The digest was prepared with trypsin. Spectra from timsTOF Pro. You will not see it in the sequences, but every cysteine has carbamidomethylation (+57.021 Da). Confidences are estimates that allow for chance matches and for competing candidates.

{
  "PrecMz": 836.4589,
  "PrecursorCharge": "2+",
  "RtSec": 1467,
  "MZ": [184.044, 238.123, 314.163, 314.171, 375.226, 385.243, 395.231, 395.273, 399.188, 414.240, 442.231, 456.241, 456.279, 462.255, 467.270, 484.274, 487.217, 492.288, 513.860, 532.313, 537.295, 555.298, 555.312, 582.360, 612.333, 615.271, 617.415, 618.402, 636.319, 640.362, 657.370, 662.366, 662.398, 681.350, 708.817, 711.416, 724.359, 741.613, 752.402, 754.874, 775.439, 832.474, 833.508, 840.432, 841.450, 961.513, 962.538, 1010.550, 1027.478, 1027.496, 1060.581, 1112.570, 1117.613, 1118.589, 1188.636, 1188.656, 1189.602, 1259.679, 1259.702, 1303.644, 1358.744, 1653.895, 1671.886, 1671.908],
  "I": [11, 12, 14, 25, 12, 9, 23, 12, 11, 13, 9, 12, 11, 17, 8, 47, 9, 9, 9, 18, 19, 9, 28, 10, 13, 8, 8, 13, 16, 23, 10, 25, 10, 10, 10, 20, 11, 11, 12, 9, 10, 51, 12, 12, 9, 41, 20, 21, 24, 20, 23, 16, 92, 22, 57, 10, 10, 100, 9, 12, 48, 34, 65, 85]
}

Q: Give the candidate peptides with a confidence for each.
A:
  EALVAAGVEGLTVSEVK (confidence 99%)

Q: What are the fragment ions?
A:
y13 1259.679
y11 1117.613
prec 1671.908
y8 832.474
y14 1358.744
b5 484.274
y9 961.513
b6 555.312
y6 662.366
b3 314.171
y10 1060.581
b4-H2O 395.231
b11 1010.550
b8 711.416
b6-H2O 537.295
y4 462.255
b7 612.333
b9 840.432
y3 375.226
a5 456.279
y12 1188.656

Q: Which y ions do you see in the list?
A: y3, y4, y6, y8, y9, y10, y11, y12, y13 and y14.